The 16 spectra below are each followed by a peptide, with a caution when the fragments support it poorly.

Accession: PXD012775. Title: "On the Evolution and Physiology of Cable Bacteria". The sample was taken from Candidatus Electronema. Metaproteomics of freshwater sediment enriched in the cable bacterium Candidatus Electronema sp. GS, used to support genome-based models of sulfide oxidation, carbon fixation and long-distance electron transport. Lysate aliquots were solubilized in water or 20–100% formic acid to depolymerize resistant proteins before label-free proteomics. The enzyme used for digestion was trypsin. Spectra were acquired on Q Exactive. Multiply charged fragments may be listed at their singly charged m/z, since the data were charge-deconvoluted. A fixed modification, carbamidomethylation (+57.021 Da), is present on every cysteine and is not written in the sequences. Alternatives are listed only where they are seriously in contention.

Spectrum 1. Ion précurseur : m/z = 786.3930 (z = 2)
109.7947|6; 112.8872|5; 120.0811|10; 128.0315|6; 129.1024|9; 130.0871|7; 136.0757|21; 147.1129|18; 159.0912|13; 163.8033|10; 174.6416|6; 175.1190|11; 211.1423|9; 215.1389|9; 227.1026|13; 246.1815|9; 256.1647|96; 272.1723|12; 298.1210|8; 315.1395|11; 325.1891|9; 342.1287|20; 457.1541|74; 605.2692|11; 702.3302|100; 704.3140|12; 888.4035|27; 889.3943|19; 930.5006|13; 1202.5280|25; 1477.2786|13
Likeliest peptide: AAIIWQGEPEDDVK picked at isotope +1
Reliability: 99%
Monoisotopic mass: 1569.7675 Da
Matched intensity: 69%
Precursor neutral mass: 1570.771 Da (M+1 peak)
Residues the ladder does not order: A1-I3, W5-Q6, G7-E8, E10-D12
Matched peaks: 147.1129 is y1, 246.1815 is y2, 605.2692 is y5, 702.3302 is y6, 888.4035 is y8, 1202.5280 is y10, 256.1647 is b3, 129.1024 is y1-H2O, 130.0871 is y1-NH3, 227.1026 is int EP, 342.1287 is int PED, 457.1541 is int PEDD, 159.0912 is immonium W

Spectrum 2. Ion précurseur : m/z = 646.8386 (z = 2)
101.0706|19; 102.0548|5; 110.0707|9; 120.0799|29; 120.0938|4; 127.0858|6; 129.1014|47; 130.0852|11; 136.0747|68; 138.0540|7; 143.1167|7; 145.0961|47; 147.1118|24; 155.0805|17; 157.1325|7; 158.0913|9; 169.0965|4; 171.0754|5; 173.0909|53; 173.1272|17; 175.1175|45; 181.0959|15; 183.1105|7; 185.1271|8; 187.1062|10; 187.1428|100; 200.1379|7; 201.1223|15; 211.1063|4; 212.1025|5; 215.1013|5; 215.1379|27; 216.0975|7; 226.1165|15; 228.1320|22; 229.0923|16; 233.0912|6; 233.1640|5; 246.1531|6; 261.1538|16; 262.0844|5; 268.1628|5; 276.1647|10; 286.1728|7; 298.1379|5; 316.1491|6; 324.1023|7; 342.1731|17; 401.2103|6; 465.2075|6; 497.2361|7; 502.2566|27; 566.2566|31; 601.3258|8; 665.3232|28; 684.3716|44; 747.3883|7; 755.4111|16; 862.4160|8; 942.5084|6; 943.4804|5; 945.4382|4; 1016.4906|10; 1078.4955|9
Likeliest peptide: TAINNLVTGM(ox)NK picked at isotope +1
Reliability: 99%
Monoisotopic mass: 1290.6602 Da
Matched intensity: 35%
Precursor neutral mass: 1291.663 Da (M+1 peak)
Residues the ladder does not order: T1-A2, N4-L6, G9-M10
Matched peaks: 147.1118 is y1, 261.1538 is y2, 465.2075 is y4, 566.2566 is y5, 665.3232 is y6, 173.0909 is b2, 286.1728 is b3, 129.1014 is y1-H2O, 130.0852 is y1-NH3, 401.2103 is y4-CH4SO, 502.2566 is y5-CH4SO, 601.3258 is y6-CH4SO, 155.0805 is b2-H2O, 268.1628 is b3-H2O, 497.2361 is b5-NH3, 145.0961 is a2, 342.1731 is int INN

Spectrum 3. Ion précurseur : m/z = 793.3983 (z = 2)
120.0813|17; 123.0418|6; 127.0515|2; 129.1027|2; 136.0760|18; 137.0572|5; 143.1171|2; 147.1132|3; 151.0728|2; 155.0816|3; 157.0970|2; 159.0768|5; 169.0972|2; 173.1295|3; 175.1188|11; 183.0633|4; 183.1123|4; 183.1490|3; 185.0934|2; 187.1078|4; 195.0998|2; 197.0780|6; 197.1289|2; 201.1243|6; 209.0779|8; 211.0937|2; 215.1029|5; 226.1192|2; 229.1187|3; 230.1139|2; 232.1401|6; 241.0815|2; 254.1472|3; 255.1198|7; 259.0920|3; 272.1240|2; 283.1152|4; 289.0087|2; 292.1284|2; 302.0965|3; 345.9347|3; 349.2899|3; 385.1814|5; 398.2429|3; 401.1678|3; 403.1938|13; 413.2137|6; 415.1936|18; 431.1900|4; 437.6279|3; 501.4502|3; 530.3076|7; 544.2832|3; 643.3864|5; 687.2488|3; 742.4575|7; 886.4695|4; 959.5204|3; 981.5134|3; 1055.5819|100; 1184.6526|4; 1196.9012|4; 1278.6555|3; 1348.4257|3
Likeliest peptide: VDGEEPSEVLNAIGR picked at isotope +1
Reliability: 99%
Monoisotopic mass: 1583.7791 Da
Matched intensity: 41%
Precursor neutral mass: 1584.782 Da (M+1 peak)
Residues the ladder does not order: V1-D2, P6-E8, N11-I13
Matched peaks: 175.1188 is y1, 232.1401 is y2, 530.3076 is y5, 643.3864 is y6, 742.4575 is y7, 1055.5819 is y10, 215.1029 is b2, 272.1240 is b3, 401.1678 is b4, 187.1078 is a2, 302.0965 is int DGE, 398.2429 is int VLNA

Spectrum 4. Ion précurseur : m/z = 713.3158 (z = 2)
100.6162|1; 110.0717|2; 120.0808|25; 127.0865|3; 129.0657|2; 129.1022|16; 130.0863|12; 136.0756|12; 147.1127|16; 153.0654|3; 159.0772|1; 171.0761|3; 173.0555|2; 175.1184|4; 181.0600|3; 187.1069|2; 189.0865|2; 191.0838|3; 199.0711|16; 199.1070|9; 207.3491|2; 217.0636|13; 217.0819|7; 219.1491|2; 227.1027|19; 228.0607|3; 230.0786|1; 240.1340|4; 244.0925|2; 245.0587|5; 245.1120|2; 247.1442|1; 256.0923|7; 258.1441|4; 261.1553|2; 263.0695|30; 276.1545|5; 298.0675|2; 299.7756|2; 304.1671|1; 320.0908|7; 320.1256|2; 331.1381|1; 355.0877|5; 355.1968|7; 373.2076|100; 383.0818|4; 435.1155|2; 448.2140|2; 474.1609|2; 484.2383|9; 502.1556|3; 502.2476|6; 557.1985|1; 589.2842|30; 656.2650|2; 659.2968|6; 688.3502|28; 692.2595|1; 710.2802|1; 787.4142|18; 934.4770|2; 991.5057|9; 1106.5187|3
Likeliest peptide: M(ox)DGN(deam)GFVVSEPEK
Reliability: 90%
Monoisotopic mass: 1424.6130 Da
Precursor error: +2.9 ppm
Matched intensity: 80%
Precursor neutral mass: 1424.617 Da
Residues the ladder does not order: M1-D2
Matched peaks: 147.1127 is y1, 276.1545 is y2, 373.2076 is y3, 502.2476 is y4, 589.2842 is y5, 688.3502 is y6, 787.4142 is y7, 934.4770 is y8, 991.5057 is y9, 1106.5187 is y10, 263.0695 is b2, 320.0908 is b3, 435.1155 is b4, 129.1022 is y1-H2O, 130.0863 is y1-NH3, 258.1441 is y2-H2O, 355.1968 is y3-H2O, 484.2383 is y4-H2O, 199.0711 is b2-CH4SO, 245.0587 is b2-H2O, 256.0923 is b3-CH4SO, 173.0555 is int DG, 187.1069 is int VS, 189.0865 is int SE-CO, 199.1070 is int EP-CO, 217.0819 is int SE, 219.1491 is int FV-CO, 227.1027 is int EP, 230.0786 is int GN(deam)G, 247.1442 is int FV, 304.1671 is int GFV, 320.1256 is int N(deam)GF, 120.0808 is immonium F

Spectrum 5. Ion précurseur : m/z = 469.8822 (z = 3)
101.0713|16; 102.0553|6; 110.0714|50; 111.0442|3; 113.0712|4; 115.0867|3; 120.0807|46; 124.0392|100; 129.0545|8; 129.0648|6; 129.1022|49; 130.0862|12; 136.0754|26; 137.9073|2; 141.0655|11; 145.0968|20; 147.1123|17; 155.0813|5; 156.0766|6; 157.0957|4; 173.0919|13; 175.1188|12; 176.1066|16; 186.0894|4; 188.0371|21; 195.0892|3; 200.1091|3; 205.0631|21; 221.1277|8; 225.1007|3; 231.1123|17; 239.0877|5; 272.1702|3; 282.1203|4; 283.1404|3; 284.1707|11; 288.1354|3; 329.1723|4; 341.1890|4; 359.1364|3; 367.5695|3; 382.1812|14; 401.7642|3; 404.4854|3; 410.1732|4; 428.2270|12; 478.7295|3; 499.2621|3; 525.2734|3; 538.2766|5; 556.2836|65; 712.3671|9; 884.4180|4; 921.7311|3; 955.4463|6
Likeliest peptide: GM(ox)FTAGDGVGASGHK
Reliability: 99%
Monoisotopic mass: 1406.6249 Da
Precursor error: -0.1 ppm
Matched intensity: 48%
Precursor neutral mass: 1406.625 Da
Residues the ladder does not order: G1-M2, F3-T4, G6-D7, G8-V9
Matched peaks: 147.1123 is y1, 284.1707 is y2, 341.1890 is y3, 428.2270 is y4, 499.2621 is y5, 556.2836 is y6, 712.3671 is y8, 884.4180 is y10, 955.4463 is y11, 205.0631 is b2, 129.1022 is y1-H2O, 130.0862 is y1-NH3, 538.2766 is y6-H2O, 141.0655 is b2-CH4SO, 288.1354 is b3-CH4SO, 282.1203 is int SGH, 110.0714 is immonium H, 120.0807 is immonium F

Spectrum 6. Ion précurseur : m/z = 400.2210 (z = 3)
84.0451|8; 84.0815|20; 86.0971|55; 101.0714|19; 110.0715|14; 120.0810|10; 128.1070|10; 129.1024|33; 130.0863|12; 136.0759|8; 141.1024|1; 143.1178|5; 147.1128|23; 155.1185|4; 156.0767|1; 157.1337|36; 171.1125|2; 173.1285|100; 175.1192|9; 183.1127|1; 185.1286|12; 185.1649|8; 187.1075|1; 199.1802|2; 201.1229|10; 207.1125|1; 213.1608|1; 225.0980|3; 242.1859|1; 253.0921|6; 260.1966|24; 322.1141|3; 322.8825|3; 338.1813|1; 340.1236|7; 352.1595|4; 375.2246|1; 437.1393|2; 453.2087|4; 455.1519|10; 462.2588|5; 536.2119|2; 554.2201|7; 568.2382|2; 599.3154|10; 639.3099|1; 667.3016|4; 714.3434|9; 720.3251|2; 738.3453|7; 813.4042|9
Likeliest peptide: TVALVDHSDLK picked at isotope +1
Reliability: 99%
Monoisotopic mass: 1196.6401 Da
Matched intensity: 80%
Precursor neutral mass: 1197.641 Da (M+1 peak)
Residues the ladder does not order: T1-V2, A3-L4
Matched peaks: 147.1128 is y1, 260.1966 is y2, 375.2246 is y3, 462.2588 is y4, 599.3154 is y5, 714.3434 is y6, 813.4042 is y7, 201.1229 is b2, 129.1024 is y1-H2O, 130.0863 is y1-NH3, 242.1859 is y2-H2O, 183.1127 is b2-H2O, 173.1285 is a2, 143.1178 is int VA-CO, 157.1337 is int AL-CO, 171.1125 is int VA, 185.1286 is int AL, 185.1649 is int LV-CO, 213.1608 is int LV, 225.0980 is int HS, 253.0921 is int DH, 322.1141 is int DHS-H2O, 340.1236 is int DHS, 352.1595 is int VDH, 453.2087 is int HSDL, 455.1519 is int DHSD, 84.0815 is immonium K-NH3, 86.0971 is immonium L/I, 110.0715 is immonium H

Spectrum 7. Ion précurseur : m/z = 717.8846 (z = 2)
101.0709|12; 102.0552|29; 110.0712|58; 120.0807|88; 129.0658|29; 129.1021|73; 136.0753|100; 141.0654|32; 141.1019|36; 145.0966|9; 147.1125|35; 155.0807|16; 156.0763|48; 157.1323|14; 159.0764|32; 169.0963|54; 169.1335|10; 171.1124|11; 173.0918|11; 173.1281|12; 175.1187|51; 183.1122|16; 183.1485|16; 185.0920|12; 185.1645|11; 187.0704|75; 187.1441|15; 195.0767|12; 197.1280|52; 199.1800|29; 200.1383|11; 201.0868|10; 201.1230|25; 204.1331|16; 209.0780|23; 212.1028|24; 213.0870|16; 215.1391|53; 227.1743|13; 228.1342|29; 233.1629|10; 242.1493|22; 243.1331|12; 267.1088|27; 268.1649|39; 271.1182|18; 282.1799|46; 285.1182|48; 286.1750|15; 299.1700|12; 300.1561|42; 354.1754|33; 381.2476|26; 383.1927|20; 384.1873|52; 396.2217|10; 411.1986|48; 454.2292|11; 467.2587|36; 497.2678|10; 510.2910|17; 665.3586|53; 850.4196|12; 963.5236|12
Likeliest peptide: GELTAIANPAIVEH
Reliability: 99%
Monoisotopic mass: 1433.7514 Da
Precursor error: +2.2 ppm
Matched intensity: 39%
Precursor neutral mass: 1433.755 Da
Residues the ladder does not order: G1-E2, T4-A5, I6-N8, P9-A10
Matched peaks: 156.0763 is y1, 285.1182 is y2, 384.1873 is y3, 497.2678 is y4, 665.3586 is y6, 963.5236 is y9, 187.0704 is b2, 300.1561 is b3, 267.1088 is y2-H2O, 383.1927 is b4-H2O, 454.2292 is b5-H2O, 850.4196 is b9-NH3, 159.0764 is a2, 268.1649 is int LTA-H2O, 282.1799 is int PAI, 286.1750 is int LTA, 299.1700 is int IAN, 354.1754 is int ANPA, 381.2476 is int PAIV, 396.2217 is int IANP, 510.2910 is int PAIVE, 102.0552 is immonium E, 110.0712 is immonium H

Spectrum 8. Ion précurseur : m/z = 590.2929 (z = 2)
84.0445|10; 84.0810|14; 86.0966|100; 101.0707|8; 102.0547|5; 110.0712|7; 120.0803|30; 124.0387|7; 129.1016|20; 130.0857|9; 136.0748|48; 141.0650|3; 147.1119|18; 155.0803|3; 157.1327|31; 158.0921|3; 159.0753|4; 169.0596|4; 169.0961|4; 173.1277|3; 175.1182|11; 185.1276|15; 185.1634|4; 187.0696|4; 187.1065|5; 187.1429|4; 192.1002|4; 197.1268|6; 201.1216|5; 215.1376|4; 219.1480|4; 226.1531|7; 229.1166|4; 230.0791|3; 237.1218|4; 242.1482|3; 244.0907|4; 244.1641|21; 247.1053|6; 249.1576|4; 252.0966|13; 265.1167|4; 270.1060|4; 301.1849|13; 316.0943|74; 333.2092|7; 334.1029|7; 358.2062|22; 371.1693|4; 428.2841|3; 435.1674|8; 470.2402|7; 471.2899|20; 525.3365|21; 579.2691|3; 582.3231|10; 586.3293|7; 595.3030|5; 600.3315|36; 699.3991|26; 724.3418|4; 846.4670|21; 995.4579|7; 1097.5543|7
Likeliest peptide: LAGDVEFDSVK
Reliability: 65%
Other contenders: anything else - 35%
Precursor neutral mass: 1178.571 Da
Matched peaks: 147.1119 is y1, 333.2092 is y3, 595.3030 is y5, 724.3418 is y6, 995.4579 is y9, 185.1276 is b2, 242.1482 is b3, 129.1016 is y1-H2O, 130.0857 is y1-NH3, 157.1327 is a2, 244.0907 is int AGD, 84.0445 is immonium E-H2O, 84.0810 is immonium K-NH3, 86.0966 is immonium L/I, 102.0547 is immonium E, 120.0803 is immonium F

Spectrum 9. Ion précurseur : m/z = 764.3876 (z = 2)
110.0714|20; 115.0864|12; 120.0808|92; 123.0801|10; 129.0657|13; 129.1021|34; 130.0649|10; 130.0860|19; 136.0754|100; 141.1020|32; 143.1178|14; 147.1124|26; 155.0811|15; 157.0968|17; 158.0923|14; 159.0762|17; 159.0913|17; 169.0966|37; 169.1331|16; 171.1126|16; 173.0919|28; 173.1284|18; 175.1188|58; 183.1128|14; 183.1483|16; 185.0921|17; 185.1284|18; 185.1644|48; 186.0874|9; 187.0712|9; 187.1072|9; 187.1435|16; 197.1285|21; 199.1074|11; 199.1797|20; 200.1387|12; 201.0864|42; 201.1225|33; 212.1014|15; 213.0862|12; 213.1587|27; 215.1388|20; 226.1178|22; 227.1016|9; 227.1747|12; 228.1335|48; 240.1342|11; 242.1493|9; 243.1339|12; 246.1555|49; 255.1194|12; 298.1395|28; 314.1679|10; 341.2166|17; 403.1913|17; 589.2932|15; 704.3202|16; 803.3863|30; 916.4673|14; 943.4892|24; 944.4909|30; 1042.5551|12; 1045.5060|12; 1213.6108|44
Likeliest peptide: AEIPAELVDEVDAR picked at isotope +1
Reliability: 99%
Monoisotopic mass: 1525.7624 Da
Matched intensity: 25%
Precursor neutral mass: 1526.761 Da (M+1 peak)
Residues the ladder does not order: A1-E2, P4-A5, E10-D12
Matched peaks: 175.1188 is y1, 246.1555 is y2, 589.2932 is y5, 704.3202 is y6, 803.3863 is y7, 916.4673 is y8, 1045.5060 is y9, 1213.6108 is y11, 201.0864 is b2, 314.1679 is b3, 158.0923 is y1-NH3, 173.0919 is a2, 298.1395 is int PAE

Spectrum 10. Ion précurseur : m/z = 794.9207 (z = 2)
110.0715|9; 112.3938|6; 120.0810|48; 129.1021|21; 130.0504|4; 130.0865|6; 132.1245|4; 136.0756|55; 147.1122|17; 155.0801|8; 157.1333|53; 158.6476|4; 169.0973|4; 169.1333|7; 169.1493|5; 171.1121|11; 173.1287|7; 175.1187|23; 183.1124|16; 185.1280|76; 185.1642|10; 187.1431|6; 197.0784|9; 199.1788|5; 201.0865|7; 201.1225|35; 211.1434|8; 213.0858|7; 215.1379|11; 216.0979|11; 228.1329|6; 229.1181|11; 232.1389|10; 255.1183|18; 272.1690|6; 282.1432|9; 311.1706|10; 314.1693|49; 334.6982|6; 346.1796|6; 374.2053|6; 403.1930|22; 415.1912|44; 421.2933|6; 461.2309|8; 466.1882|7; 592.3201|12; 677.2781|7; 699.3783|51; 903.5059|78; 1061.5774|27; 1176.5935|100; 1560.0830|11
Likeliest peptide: LAEVN(deam)GTPTLFVNGR
Reliability: 90%
Monoisotopic mass: 1587.8257 Da
Precursor error: +0.7 ppm
Matched intensity: 55%
Precursor neutral mass: 1587.827 Da
Residues the ladder does not order: L1-A2, G6-T7, P8-L10, F11-V12
Matched peaks: 175.1187 is y1, 232.1389 is y2, 346.1796 is y3, 592.3201 is y5, 903.5059 is y8, 1061.5774 is y10, 1176.5935 is y11, 185.1280 is b2, 314.1693 is b3, 157.1333 is a2, 187.1431 is int TL-CO, 201.0865 is int AE, 201.1225 is int EV-CO, 215.1379 is int TL, 229.1181 is int EV, 120.0810 is immonium F

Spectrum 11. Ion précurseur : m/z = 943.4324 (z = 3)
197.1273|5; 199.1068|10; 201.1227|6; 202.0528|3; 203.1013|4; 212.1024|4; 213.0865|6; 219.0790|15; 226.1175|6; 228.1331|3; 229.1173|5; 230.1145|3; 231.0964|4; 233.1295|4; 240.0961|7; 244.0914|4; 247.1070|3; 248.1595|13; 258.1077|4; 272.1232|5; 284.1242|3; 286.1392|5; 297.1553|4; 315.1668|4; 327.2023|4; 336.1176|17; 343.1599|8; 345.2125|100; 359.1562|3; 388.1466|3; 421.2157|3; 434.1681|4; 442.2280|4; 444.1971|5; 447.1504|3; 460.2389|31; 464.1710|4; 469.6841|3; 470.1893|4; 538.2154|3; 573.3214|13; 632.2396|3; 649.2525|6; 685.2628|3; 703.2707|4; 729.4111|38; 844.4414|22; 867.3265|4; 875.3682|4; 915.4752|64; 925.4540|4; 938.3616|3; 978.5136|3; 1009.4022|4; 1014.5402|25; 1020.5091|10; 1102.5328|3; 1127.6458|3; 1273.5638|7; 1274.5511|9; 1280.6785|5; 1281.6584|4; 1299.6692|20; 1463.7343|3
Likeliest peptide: AM(ox)AGSNGFNAATEQYGDLVADGVIDPTK
Reliability: 90%
Monoisotopic mass: 2827.2971 Da
Precursor error: -7.7 ppm
Matched intensity: 76%
Precursor neutral mass: 2827.275 Da
Residues the ladder does not order: A1-M2, A3-S5, N6-Y15, G16-L18, G22-V23, T27-K28
Matched peaks: 248.1595 is y2, 345.2125 is y3, 460.2389 is y4, 573.3214 is y5, 729.4111 is y7, 844.4414 is y8, 915.4752 is y9, 1014.5402 is y10, 1299.6692 is y13, 219.0790 is b2, 434.1681 is b5, 327.2023 is y3-H2O, 442.2280 is y4-H2O, 1281.6584 is y13-H2O, 226.1175 is b3-CH4SO, 199.1068 is int PT, 201.1227 is int DL-CO, 203.1013 is int TE-CO, 213.0865 is int DP, 229.1173 is int DL, 230.1145 is int EQ-CO, 231.0964 is int TE, 240.0961 is int EQ-H2O, 244.0914 is int ADG, 258.1077 is int EQ, 272.1232 is int DGV, 286.1392 is int GDL, 336.1176 is int YGD, 343.1599 is int VADG, 359.1562 is int TEQ

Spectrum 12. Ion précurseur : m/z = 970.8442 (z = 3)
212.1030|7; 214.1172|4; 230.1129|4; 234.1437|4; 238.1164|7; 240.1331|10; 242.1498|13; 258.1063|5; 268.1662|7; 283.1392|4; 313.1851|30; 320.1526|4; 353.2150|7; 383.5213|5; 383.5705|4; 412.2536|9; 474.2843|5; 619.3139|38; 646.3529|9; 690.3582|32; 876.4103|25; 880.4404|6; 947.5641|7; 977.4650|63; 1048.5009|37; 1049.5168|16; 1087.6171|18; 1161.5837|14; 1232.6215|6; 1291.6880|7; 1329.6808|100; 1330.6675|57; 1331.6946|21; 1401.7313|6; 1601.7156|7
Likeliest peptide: VAAAVKPAPAAASADFAAPALATGEAPFAER picked at isotope +1
Reliability: 90%
Monoisotopic mass: 2908.5083 Da
Matched intensity: 75%
Precursor neutral mass: 2909.511 Da (M+1 peak)
Residues the ladder does not order: V1-A3, K6-A11, A12-D15, F16-A18, G24-E25, P27-R31
Matched peaks: 619.3139 is y5, 690.3582 is y6, 876.4103 is y8, 977.4650 is y9, 1048.5009 is y10, 1161.5837 is y11, 1232.6215 is y12, 1329.6808 is y13, 242.1498 is b3, 313.1851 is b4, 412.2536 is b5, 947.5641 is b11, 474.2843 is b11^2+, 1291.6880 is b15, 646.3529 is b15^2+, 1087.6171 is b13-H2O, 212.1030 is int AAS-H2O, 214.1172 is int AAA, 230.1129 is int AAS, 240.1331 is int APA, 258.1063 is int GEA, 353.2150 is int APAL

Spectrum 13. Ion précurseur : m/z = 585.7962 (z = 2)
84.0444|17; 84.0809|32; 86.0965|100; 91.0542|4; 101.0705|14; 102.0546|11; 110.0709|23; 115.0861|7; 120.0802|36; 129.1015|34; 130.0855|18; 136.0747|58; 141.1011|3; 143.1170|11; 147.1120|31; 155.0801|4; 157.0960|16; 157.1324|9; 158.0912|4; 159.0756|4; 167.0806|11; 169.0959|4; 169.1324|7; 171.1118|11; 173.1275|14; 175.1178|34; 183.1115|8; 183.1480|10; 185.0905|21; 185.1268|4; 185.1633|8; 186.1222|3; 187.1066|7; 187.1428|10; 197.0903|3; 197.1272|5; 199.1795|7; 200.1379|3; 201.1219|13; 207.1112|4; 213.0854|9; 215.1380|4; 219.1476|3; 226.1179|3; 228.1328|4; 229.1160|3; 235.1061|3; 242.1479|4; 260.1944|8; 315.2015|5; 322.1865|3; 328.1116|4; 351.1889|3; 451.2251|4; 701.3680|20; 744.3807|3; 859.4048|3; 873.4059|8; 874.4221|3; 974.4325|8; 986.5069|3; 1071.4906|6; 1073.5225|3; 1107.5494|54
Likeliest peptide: PSLGDHIFER
Reliability: 98%
Monoisotopic mass: 1169.5829 Da
Precursor error: -4.3 ppm
Matched intensity: 40%
Precursor neutral mass: 1169.578 Da
Residues the ladder does not order: G4-D5, H6-I7, F8-E9
Matched peaks: 175.1178 is y1, 451.2251 is y3, 701.3680 is y5, 351.1889 is y5^2+, 873.4059 is y7, 986.5069 is y8, 1073.5225 is y9, 185.0905 is b2, 158.0912 is y1-NH3, 167.0806 is b2-H2O, 157.0960 is a2, 84.0444 is immonium E-H2O, 86.0965 is immonium L/I, 102.0546 is immonium E, 110.0709 is immonium H, 120.0802 is immonium F

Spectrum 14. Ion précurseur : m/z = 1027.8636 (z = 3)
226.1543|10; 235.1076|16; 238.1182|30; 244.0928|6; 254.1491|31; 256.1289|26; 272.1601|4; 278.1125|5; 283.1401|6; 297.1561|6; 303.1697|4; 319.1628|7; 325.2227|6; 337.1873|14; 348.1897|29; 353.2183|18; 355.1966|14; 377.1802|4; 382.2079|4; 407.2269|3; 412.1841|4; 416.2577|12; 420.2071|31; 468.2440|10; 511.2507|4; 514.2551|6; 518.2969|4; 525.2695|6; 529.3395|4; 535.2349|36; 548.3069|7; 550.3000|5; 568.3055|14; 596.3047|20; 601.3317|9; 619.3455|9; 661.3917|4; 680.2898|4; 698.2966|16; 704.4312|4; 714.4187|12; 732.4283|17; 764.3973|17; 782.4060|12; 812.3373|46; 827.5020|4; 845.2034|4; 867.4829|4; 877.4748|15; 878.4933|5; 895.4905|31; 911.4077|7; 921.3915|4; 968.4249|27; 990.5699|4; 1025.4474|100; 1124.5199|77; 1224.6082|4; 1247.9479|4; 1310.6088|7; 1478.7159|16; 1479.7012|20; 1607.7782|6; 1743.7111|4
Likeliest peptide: YALLYTGLIPGVVN(deam)GAPASVVGGVNYDTDGK
Reliability: 45%
Other contenders: YALLYTGLIPGVVNGAPASVVGGVNYDTDGK picked at isotope +1 - 45%
The 1 Da shift has two readings: isotope or deamidation.
Precursor neutral mass: 3080.569 Da
Matched peaks for the first candidate: 319.1628 is y3, 420.2071 is y4, 535.2349 is y5, 698.2966 is y6, 812.3373 is y7, 911.4077 is y8, 968.4249 is y9, 1025.4474 is y10, 1124.5199 is y11, 1310.6088 is y13, 1478.7159 is y15, 235.1076 is b2, 348.1897 is b3, 782.4060 is b7, 895.4905 is b8, 680.2898 is y6-H2O, 764.3973 is b7-H2O, 877.4748 is b8-H2O, 990.5699 is b9-H2O, 238.1182 is int PAS-H2O, 244.0928 is int N(deam)GA, 254.1491 is int PGV, 256.1289 is int PAS, 272.1601 is int TGL, 278.1125 is int NY, 297.1561 is int GAPA, 353.2183 is int PGVV, 355.1966 is int PASV, 377.1802 is int VNY, 468.2440 is int PGVVN(deam)

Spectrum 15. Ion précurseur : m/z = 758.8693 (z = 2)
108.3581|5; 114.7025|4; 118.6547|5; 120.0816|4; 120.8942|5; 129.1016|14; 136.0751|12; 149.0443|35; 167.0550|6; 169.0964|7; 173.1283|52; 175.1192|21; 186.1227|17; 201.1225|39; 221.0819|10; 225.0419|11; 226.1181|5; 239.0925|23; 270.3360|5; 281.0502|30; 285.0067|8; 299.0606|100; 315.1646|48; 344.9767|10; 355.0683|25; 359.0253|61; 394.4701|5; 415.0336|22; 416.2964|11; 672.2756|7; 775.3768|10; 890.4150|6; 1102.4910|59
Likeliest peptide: SINVPDDDEDKLR picked at isotope +1
Reliability: 99%
Monoisotopic mass: 1514.7213 Da
Matched intensity: 35%
Precursor neutral mass: 1515.724 Da (M+1 peak)
Residues the ladder does not order: S1-I2, P5-D6, D7-D10, K11-L12
Matched peaks: 175.1192 is y1, 416.2964 is y3, 890.4150 is y7, 1102.4910 is y9, 201.1225 is b2, 315.1646 is b3, 173.1283 is a2

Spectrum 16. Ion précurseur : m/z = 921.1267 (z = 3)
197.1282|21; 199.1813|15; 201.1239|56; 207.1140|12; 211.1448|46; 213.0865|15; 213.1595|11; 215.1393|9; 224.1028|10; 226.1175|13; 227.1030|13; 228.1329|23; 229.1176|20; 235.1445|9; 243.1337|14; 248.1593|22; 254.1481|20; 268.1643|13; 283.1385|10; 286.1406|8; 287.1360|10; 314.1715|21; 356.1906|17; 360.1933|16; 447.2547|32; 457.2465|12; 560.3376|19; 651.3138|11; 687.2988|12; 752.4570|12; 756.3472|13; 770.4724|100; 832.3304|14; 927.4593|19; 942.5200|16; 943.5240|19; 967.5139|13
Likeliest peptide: AIEAGEEGIFTHSVDYVGDPIIGAATK picked at isotope +1
Reliability: 60%
Other contenders: anything else - 40%
Precursor neutral mass: 2760.358 Da (M+1 peak)
Matched peaks: 248.1593 is y2, 447.2547 is y5, 560.3376 is y6, 770.4724 is y8, 942.5200 is y10, 314.1715 is b3, 752.4570 is y8-H2O, 943.5240 is y10 isotope